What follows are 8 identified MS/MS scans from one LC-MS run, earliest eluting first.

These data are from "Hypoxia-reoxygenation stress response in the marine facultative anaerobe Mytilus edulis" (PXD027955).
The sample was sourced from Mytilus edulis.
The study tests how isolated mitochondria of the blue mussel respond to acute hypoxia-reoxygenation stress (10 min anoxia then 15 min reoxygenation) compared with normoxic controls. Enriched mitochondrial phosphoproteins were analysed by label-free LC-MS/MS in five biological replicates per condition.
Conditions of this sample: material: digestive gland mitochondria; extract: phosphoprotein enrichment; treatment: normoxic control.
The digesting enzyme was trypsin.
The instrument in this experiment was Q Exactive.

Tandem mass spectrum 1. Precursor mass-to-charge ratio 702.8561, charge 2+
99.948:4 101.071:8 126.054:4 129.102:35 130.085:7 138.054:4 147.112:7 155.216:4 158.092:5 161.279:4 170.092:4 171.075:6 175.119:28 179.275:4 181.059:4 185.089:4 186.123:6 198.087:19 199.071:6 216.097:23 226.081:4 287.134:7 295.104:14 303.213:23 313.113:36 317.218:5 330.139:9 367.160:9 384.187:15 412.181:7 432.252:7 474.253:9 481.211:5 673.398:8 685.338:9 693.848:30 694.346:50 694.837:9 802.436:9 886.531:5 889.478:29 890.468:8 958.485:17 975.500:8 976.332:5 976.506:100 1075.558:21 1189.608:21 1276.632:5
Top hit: QSNVSSEQIEKR
Confidence: almost certain
Monoisotopic mass: 1403.7005 Da
Mass error: -2.0 ppm
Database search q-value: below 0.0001
Protein: Eukaryotic translation initiation factor 3 subunit B (MEDL_25390, A0A8S3RQG0)
Location: 628-639
Interpreted peaks:
99.948 4 ?
101.071 8 a1
126.054 4 ?
129.102 35 ?
130.085 7 ?
138.054 4 ?
147.112 7 ?
155.216 4 ?
158.092 5 y1-17
161.279 4 ?
170.092 4 ?
171.075 6 ?
175.119 28 y1
179.275 4 ?
181.059 4 ?
185.089 4 ?
186.123 6 ?
198.087 19 b2-18
199.071 6 b2-17
216.097 23 b2
226.081 4 ?
287.134 7 ?
295.104 14 ?
303.213 23 y2
313.113 36 b3-17
317.218 5 ?
330.139 9 b3
367.160 9 ?
384.187 15 ?
412.181 7 b4-17
432.252 7 y3
474.253 9 ?
481.211 5 ?
673.398 8 y5
685.338 9 ?
693.848 30 parent-18^2
694.346 50 parent-17^2
694.837 9 ?
802.436 9 y6
886.531 5 ?
889.478 29 y7
890.468 8 ?
958.485 17 y8-18
975.500 8 ?
976.332 5 ?
976.506 100 y8
1075.558 21 y9
1189.608 21 y10
1276.632 5 y11

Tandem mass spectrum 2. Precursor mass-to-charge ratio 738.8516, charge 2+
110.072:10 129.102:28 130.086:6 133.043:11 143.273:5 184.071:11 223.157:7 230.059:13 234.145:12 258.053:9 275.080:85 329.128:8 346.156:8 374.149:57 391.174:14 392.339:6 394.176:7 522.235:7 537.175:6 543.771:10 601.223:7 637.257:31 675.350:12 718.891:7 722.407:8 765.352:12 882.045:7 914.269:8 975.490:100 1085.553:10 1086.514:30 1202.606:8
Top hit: C(+57.02)NVQPIKDQC(+57.02)SK
Confidence: almost certain
Monoisotopic mass: 1475.6861 Da
Mass error: +1.7 ppm
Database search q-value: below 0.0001
Protein: Vitellogenin (MEDL_8662, A0A8S3QDI8)
Location: 2433-2444
Interpreted peaks:
110.072 10 ?
129.102 28 y1-18
130.086 6 y1-17
133.043 11 a1
143.273 5 ?
184.071 11 ?
223.157 7 ?
230.059 13 ?
234.145 12 y2
258.053 9 b2-17
275.080 85 b2
329.128 8 ?
346.156 8 a3
374.149 57 b3
391.174 14 ?
392.339 6 ?
394.176 7 y3
522.235 7 y4
537.175 6 ?
543.771 10 y9-17^2
601.223 7 ?
637.257 31 y5
675.350 12 ?
718.891 7 ?
722.407 8 ?
765.352 12 y6
882.045 7 ?
914.269 8 ?
975.490 100 y8
1085.553 10 y9-18
1086.514 30 y9-17
1202.606 8 y10

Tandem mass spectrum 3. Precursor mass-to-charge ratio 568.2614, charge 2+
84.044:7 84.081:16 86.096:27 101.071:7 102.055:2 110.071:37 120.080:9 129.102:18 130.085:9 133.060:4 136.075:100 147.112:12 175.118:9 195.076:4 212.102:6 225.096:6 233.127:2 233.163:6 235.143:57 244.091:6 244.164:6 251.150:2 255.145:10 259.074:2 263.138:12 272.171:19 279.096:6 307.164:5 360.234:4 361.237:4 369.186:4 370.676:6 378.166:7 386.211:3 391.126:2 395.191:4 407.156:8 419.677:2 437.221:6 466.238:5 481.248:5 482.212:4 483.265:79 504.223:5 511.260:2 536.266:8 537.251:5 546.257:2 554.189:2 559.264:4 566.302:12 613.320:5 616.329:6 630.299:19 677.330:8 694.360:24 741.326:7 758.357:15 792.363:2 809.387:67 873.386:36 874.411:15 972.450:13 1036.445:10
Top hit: VYDQM(+15.99)PNPR
Confidence: almost certain
Monoisotopic mass: 1134.5128 Da
Mass error: -4.0 ppm
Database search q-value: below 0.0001
Protein: NDUFS7 (MEDL_3861, A0A8S3PWV8)
Location: 212-220
Interpreted peaks:
84.044 7 imm. Q-17
84.081 16 ?
86.096 27 ?
101.071 7 imm. Q
102.055 2 ?
110.071 37 ?
120.080 9 ?
129.102 18 ?
130.085 9 ?
133.060 4 ?
136.075 100 imm. Y
147.112 12 ?
175.118 9 y1
195.076 4 ?
212.102 6 internal-PN
225.096 6 ?
233.127 2 ?
233.163 6 ?
235.143 57 a2
244.091 6 internal-DQ
244.164 6 ?
251.150 2 ?
255.145 10 y2-17
259.074 2 ?
263.138 12 b2
272.171 19 y2
279.096 6 internal-YD
307.164 5 ?
360.234 4 ?
361.237 4 ?
369.186 4 y3-17
370.676 6 ?
378.166 7 b3
386.211 3 y3
391.126 2 internal-DQM(+15.99)
395.191 4 ?
407.156 8 internal-YDQ
419.677 2 ?
437.221 6 ?
466.238 5 y4-17
481.248 5 ?
482.212 4 ?
483.265 79 y4
504.223 5 ?
511.260 2 ?
536.266 8 parent-64^2
537.251 5 ?
546.257 2 ?
554.189 2 internal-YDQM(+15.99)
559.264 4 ?
566.302 12 y5-64
613.320 5 ?
616.329 6 ?
630.299 19 y5
677.330 8 ?
694.360 24 y6-64
741.326 7 y6-17
758.357 15 y6
792.363 2 ?
809.387 67 y7-64
873.386 36 y7
874.411 15 ?
972.450 13 y8-64
1036.445 10 y8

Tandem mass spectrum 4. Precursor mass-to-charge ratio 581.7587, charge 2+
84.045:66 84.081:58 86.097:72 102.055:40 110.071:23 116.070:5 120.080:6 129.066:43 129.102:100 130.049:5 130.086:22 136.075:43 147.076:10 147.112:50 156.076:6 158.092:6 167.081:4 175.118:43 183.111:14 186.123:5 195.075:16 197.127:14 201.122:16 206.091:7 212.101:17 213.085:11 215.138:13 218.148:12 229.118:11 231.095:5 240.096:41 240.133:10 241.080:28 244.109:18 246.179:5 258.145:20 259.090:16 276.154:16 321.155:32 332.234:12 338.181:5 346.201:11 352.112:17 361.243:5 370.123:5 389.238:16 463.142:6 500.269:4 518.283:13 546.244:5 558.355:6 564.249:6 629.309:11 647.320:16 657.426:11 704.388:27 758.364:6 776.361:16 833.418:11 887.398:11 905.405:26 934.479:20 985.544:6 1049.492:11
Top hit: EQEEEELEK
Confidence: almost certain
Monoisotopic mass: 1161.5037 Da
Mass error: -0.8 ppm
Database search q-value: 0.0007
Protein: DNAJC11 (MEDL_44053, A0A8S3TCL9)
Location: 410-418
Interpreted peaks:
84.045 66 imm. E-18
84.081 58 imm. K-17
86.097 72 imm. L/I
102.055 40 a1
110.071 23 ?
116.070 5 ?
120.080 6 ?
129.066 43 ?
129.102 100 y1-18
130.049 5 ?
130.086 22 y1-17
136.075 43 ?
147.076 10 ?
147.112 50 y1
156.076 6 ?
158.092 6 ?
167.081 4 ?
175.118 43 ?
183.111 14 ?
186.123 5 ?
195.075 16 ?
197.127 14 ?
201.122 16 ?
206.091 7 ?
212.101 17 ?
213.085 11 ?
215.138 13 ?
218.148 12 ?
229.118 11 ?
231.095 5 ?
240.096 41 b2-18
240.133 10 ?
241.080 28 b2-17
244.109 18 ?
246.179 5 ?
258.145 20 y2-18
259.090 16 ?
276.154 16 y2
321.155 32 ?
332.234 12 ?
338.181 5 ?
346.201 11 ?
352.112 17 ?
361.243 5 ?
370.123 5 b3-17
389.238 16 y3
463.142 6 ?
500.269 4 y4-18
518.283 13 y4
546.244 5 ?
558.355 6 ?
564.249 6 ?
629.309 11 y5-18
647.320 16 y5
657.426 11 ?
704.388 27 ?
758.364 6 ?
776.361 16 y6
833.418 11 ?
887.398 11 y7-18
905.405 26 y7
934.479 20 ?
985.544 6 ?
1049.492 11 ?

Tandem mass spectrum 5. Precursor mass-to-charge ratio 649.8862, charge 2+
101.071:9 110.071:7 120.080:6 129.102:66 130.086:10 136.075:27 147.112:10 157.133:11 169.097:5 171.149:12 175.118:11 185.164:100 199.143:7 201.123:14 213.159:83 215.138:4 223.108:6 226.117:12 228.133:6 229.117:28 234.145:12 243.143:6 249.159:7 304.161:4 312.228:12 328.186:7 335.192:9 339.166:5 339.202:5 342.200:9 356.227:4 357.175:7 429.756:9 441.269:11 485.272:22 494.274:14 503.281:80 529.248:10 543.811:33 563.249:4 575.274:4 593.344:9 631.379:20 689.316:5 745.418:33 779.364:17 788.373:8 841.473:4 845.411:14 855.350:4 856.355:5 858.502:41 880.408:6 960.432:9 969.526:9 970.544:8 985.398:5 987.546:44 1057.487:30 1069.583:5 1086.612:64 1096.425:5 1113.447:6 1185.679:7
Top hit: IVVELNKPATSK
Confidence: almost certain
Monoisotopic mass: 1297.7606 Da
Mass error: -2.1 ppm
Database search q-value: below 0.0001
Protein: PTGR3 (MEDL_757, A0A8S3PQQ4)
Location: 639-650
Interpreted peaks:
101.071 9 ?
110.071 7 ?
120.080 6 ?
129.102 66 y1-18
130.086 10 y1-17
136.075 27 ?
147.112 10 y1
157.133 11 ?
169.097 5 internal-PA
171.149 12 internal-VV-28
175.118 11 ?
185.164 100 a2
199.143 7 internal-VV
201.123 14 internal-VE-28
213.159 83 b2
215.138 4 ?
223.108 6 ?
226.117 12 ?
228.133 6 internal-LN
229.117 28 internal-VE
234.145 12 y2
243.143 6 internal-NK
249.159 7 ?
304.161 4 ?
312.228 12 b3
328.186 7 internal-VVE
335.192 9 y3
339.166 5 internal-ELN-18
339.202 5 ?
342.200 9 internal-VEL
356.227 4 internal-LNK
357.175 7 internal-ELN
429.756 9 y8^2
441.269 11 b4
485.272 22 y5-18
494.274 14 y9^2
503.281 80 y5
529.248 10 ?
543.811 33 y10^2
563.249 4 ?
575.274 4 ?
593.344 9 y11^2
631.379 20 y6
689.316 5 ?
745.418 33 y7
779.364 17 ?
788.373 8 ?
841.473 4 y8-17
845.411 14 ?
855.350 4 ?
856.355 5 ?
858.502 41 y8
880.408 6 ?
960.432 9 ?
969.526 9 y9-18
970.544 8 ?
985.398 5 ?
987.546 44 y9
1057.487 30 ?
1069.583 5 y10-17
1086.612 64 y10
1096.425 5 ?
1113.447 6 ?
1185.679 7 y11

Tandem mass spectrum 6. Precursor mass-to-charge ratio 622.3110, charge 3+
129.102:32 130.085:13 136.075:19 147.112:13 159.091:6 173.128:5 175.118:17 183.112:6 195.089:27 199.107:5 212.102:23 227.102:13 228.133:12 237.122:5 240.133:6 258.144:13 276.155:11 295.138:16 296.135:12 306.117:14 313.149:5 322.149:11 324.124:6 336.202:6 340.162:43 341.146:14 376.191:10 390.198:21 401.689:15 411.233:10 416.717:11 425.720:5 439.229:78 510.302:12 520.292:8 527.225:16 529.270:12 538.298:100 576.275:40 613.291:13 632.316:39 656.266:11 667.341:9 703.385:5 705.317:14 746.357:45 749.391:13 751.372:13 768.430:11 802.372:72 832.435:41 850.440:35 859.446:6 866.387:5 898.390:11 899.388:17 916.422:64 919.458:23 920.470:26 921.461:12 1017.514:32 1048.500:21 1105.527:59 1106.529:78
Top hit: TTHVVPNTVNPEWNEK
Confidence: almost certain
Monoisotopic mass: 1863.9115 Da
Mass error: -0.2 ppm
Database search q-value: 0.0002
Protein: BAIAP3 (MEDL_2765, A0A8S3PVJ2)
Location: 254-269
Interpreted peaks:
129.102 32 y1-18
130.085 13 y1-17
136.075 19 ?
147.112 13 y1
159.091 6 imm. W
173.128 5 ?
175.118 17 ?
183.112 6 ?
195.089 27 ?
199.107 5 internal-PE-28
212.102 23 internal-PN
227.102 13 internal-PE
228.133 12 ?
237.122 5 ?
240.133 6 ?
258.144 13 y2-18
276.155 11 y2
295.138 16 internal-PNT-18
296.135 12 ?
306.117 14 ?
313.149 5 internal-PNT
322.149 11 b3-18
324.124 6 ?
336.202 6 internal-HVV
340.162 43 b3
341.146 14 internal-NPE
376.191 10 ?
390.198 21 y3
401.689 15 y6^2
411.233 10 a4
416.717 11 b8-18^2
425.720 5 b8^2
439.229 78 b4
510.302 12 a5
520.292 8 b5-18
527.225 16 internal-NPEW
529.270 12 ?
538.298 100 b5
576.275 40 y4
613.291 13 ?
632.316 39 ?
656.266 11 internal-PEWNE
667.341 9 ?
703.385 5 ?
705.317 14 y5
746.357 45 ?
749.391 13 b7
751.372 13 ?
768.430 11 ?
802.372 72 y6
832.435 41 b8-18
850.440 35 b8
859.446 6 ?
866.387 5 ?
898.390 11 ?
899.388 17 y7-17
916.422 64 y7
919.458 23 ?
920.470 26 ?
921.461 12 ?
1017.514 32 ?
1048.500 21 ?
1105.527 59 ?
1106.529 78 ?

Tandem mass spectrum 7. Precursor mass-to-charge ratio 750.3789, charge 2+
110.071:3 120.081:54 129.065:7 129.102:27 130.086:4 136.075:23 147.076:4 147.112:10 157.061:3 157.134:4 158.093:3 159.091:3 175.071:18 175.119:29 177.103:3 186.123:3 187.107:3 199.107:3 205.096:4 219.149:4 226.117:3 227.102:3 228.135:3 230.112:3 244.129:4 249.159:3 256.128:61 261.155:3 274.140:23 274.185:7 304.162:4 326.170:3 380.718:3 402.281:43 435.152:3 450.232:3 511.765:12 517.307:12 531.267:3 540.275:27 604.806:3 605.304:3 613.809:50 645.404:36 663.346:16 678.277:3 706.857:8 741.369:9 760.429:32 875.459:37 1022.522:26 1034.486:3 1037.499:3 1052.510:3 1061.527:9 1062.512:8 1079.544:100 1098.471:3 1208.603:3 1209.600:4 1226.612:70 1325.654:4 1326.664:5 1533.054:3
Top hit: SSVFGFDDKDKVR
Confidence: almost certain
Monoisotopic mass: 1498.7416 Da
Mass error: +1.1 ppm
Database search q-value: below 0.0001
Protein: Major vault protein (MEDL_1285, A0A8S3PSE1)
Location: 602-614
Interpreted peaks:
110.071 3 ?
120.081 54 imm. F
129.065 7 ?
129.102 27 ?
130.086 4 ?
136.075 23 ?
147.076 4 a2
147.112 10 ?
157.061 3 b2-18
157.134 4 ?
158.093 3 y1-17
159.091 3 ?
175.071 18 b2
175.119 29 y1
177.103 3 internal-FG-28
186.123 3 ?
187.107 3 internal-SV
199.107 3 ?
205.096 4 internal-FG
219.149 4 ?
226.117 3 ?
227.102 3 ?
228.135 3 ?
230.112 3 ?
244.129 4 internal-DK
249.159 3 ?
256.128 61 b3-18
261.155 3 ?
274.140 23 b3
274.185 7 y2
304.162 4 internal-VFG
326.170 3 ?
380.718 3 y6^2
402.281 43 y3
435.152 3 internal-GFDD
450.232 3 ?
511.765 12 y8^2
517.307 12 y4
531.267 3 y9-18^2
540.275 27 y9^2
604.806 3 y10-18^2
605.304 3 y10-18^2 13C
613.809 50 y10^2
645.404 36 y5
663.346 16 y11^2
678.277 3 ?
706.857 8 y12^2
741.369 9 parent-18^2
760.429 32 y6
875.459 37 y7
1022.522 26 y8
1034.486 3 ?
1037.499 3 ?
1052.510 3 ?
1061.527 9 y9-18
1062.512 8 y9-17
1079.544 100 y9
1098.471 3 b10
1208.603 3 y10-18
1209.600 4 y10-18 13C
1226.612 70 y10
1325.654 4 ?
1326.664 5 ?
1533.054 3 ?

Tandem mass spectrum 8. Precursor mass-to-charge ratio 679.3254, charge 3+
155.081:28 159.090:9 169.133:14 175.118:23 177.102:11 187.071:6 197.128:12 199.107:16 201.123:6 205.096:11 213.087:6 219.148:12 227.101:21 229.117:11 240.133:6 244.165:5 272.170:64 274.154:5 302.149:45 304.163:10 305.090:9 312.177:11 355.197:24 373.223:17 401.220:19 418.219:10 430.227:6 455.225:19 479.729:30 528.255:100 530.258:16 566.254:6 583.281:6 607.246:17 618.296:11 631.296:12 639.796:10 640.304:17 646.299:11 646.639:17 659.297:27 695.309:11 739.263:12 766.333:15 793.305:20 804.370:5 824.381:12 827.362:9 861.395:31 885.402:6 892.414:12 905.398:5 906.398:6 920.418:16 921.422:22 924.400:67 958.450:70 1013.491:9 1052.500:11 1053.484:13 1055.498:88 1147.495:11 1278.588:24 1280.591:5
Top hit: VPGFVEEPEKPEDQHGEL
Confidence: highly likely
Monoisotopic mass: 2034.9535 Da
Mass error: +0.5 ppm
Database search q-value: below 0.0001
Protein: prostaglandin-endoperoxide synthase (MEDL_6265, A0A8S3Q8R8)
Location: 568-585
Interpreted peaks:
155.081 28 ?
159.090 9 ?
169.133 14 a2
175.118 23 ?
177.102 11 ?
187.071 6 ?
197.128 12 b2
199.107 16 ?
201.123 6 ?
205.096 11 ?
213.087 6 ?
219.148 12 ?
227.101 21 ?
229.117 11 ?
240.133 6 ?
244.165 5 ?
272.170 64 ?
274.154 5 ?
302.149 45 internal-PGF
304.163 10 internal-GFV
305.090 9 ?
312.177 11 ?
355.197 24 internal-PEK
373.223 17 a4
401.220 19 b4
418.219 10 ?
430.227 6 ?
455.225 19 y4
479.729 30 ?
528.255 100 ?
530.258 16 internal-PGFVE
566.254 6 y5-17
583.281 6 y5
607.246 17 internal-PEDQH
618.296 11 ?
631.296 12 y11-17^2
639.796 10 y11^2
640.304 17 ?
646.299 11 y17^3
646.639 17 ?
659.297 27 internal-PGFVEE
695.309 11 y12-18^2
739.263 12 ?
766.333 15 ?
793.305 20 ?
804.370 5 ?
824.381 12 ?
827.362 9 y7
861.395 31 ?
885.402 6 ?
892.414 12 ?
905.398 5 ?
906.398 6 y8-18
920.418 16 y16^2
921.422 22 ?
924.400 67 y8
958.450 70 ?
1013.491 9 ?
1052.500 11 y9
1053.484 13 ?
1055.498 88 ?
1147.495 11 ?
1278.588 24 y11
1280.591 5 ?